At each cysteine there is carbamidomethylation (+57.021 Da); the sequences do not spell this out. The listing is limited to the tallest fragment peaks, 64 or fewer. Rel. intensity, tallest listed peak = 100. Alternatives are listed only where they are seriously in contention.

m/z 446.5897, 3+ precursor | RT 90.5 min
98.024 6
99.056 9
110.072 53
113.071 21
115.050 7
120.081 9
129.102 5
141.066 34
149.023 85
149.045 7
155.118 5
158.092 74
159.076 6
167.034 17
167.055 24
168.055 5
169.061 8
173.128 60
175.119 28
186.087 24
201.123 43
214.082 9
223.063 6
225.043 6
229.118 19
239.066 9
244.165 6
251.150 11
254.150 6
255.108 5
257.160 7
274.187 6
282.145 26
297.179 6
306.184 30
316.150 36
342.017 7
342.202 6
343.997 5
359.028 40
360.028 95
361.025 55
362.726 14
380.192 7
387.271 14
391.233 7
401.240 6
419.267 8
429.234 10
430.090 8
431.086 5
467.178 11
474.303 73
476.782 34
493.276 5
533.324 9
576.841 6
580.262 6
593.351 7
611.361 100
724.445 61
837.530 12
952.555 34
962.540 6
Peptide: NASIDILHSIVR (prob. 0.99)
PTMs: none | Calculated mass: 1336.7463 Da | Precursor mass error: +0.7 ppm | Share of listed intensity explained: 61% | Bonds covered: 10 of 11 | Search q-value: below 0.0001 | Measured neutral mass: 1336.747 Da | Order not fixed by the main ion series: N1-A2
Marked peaks: immonium H (110.072), AS-H2O internal (141.066), a2+ (158.092), AS internal (159.076), b2-NH3+ (169.061), SI-CO internal (173.128), y1+ (175.119), b2+ (186.087), SI internal (201.123), ID internal (229.118), LH internal (251.150), b3-H2O+ (255.108), y2-NH3+ (257.160), y2+ (274.187), y5-H2O++ (297.179), y5++ (306.184), SID internal (316.150), IDI internal (342.202), y6++ (362.726), y3+ (387.271), y7++ (419.267), SIDI internal (429.234), y4+ (474.303), y8++ (476.782), y9++ (533.324), y10++ (576.841), y5-H2O+ (593.351), y5+ (611.361), y6+ (724.445), y7+ (837.530), y8+ (952.555)

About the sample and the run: The origin of the sample is Dicentrarchus labrax. European seabass juveniles were fed plant-based diets with four dietary methionine levels (0.77%, 1%, 1.36% and 1.66% w/w; 1% is the reference diet) for 85 days in triplicate tanks. Liver proteomes of three fish per tank (nine per diet) were compared by label-free shotgun proteomics to assess the hepatic response to methionine supplementation. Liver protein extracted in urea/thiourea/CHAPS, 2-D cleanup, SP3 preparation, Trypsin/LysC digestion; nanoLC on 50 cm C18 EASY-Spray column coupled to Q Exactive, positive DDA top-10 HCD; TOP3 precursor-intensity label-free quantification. Proteins were digested with trypsin. Instrument | Q Exactive.